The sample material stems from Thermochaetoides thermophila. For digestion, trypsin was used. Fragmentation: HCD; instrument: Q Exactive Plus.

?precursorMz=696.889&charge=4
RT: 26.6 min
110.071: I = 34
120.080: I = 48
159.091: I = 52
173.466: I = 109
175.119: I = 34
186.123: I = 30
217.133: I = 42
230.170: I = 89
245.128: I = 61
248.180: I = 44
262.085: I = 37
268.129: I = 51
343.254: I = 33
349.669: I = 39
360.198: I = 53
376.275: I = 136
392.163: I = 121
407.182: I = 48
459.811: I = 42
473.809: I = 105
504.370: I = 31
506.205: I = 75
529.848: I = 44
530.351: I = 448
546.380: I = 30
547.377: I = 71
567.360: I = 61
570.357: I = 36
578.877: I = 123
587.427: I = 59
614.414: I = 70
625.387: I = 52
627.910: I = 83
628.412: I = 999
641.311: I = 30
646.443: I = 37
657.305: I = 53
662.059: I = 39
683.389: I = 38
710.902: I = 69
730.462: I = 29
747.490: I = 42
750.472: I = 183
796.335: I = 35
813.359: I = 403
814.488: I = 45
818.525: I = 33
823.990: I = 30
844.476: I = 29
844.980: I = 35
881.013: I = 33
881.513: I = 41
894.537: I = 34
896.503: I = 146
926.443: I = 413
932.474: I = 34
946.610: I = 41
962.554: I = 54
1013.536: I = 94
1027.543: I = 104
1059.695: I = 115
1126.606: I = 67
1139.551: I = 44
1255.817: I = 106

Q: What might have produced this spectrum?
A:
1) (tmt)-K(tmt)PYVLPVPFM(ox)NVLNGGSHAGGR (0.99)

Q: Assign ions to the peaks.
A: y1 (175.119), y4 (360.198), y7 (641.311), y8++ (349.669), b1 (587.427), b4 (946.610), b4++ (473.809), b5 (1059.695), b5++ (530.351), b6++ (578.877), b7 (1255.817), b7++ (628.412), b9++ (750.472), b10++ (823.990), b11++ (881.013), PF-CO internal (217.133), PF internal (245.128), M(ox)N internal (262.085), PFM(ox) internal (392.163), PFM(ox)N internal (506.205), imm. H (110.071), imm. F (120.080), intact tag (230.170), b11++ iso1 (881.513)

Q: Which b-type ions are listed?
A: b1, b4, b5, b6, b7, b9, b10 and b11.

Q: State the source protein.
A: Enolase (CTHT_0067300, G0SGR6, Chaetomium thermophilum), residues 142 to 163.

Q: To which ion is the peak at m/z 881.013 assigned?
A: Ion b11++ is the peak at m/z 881.013: the first 11 residues (KPYVLPVPFMN), charge 2+.